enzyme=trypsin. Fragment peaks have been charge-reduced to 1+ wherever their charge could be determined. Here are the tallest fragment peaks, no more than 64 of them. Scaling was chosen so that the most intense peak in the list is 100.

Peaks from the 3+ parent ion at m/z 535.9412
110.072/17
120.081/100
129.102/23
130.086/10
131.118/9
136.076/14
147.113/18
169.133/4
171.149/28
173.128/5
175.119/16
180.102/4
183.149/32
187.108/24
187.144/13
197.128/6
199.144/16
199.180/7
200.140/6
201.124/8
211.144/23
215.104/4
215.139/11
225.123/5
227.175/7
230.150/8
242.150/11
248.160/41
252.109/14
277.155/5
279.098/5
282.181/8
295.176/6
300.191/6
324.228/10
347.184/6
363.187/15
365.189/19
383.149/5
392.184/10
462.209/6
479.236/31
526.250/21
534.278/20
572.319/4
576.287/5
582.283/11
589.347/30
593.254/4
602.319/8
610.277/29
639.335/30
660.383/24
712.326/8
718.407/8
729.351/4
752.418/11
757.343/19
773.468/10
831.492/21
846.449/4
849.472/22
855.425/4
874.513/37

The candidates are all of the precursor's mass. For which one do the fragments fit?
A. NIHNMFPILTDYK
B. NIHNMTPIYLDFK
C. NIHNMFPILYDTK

Select C (NIHNMFPILYDTK). b and y ion matches: 9 for A, 4 for B and 11 for C.

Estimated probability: 99%
Ions assigned: imm(F) 120.081, y2 248.160, internal PI-CO 183.149, b4 479.236, y5 639.335, b5 610.277, y1-H2O 129.102, internal PI 211.144, y7 849.472, y4 526.250, b3 365.189, b6 757.343, y1 147.113, imm(H) 110.072, y3 363.187, imm(Y) 136.076, internal HN 252.109, a5 582.283, y6 752.418, y1-NH3 130.086, internal LYD 392.184, internal PIL 324.228, y2-H2O 230.150, internal PILYD 602.319, internal IL-CO 199.180, internal IL 227.175, b3-H2O 347.184, a2 200.140, b4-NH3 462.209, internal HNM 383.149, internal LY 277.155, internal YD 279.098, a6 729.351, b5-NH3 593.254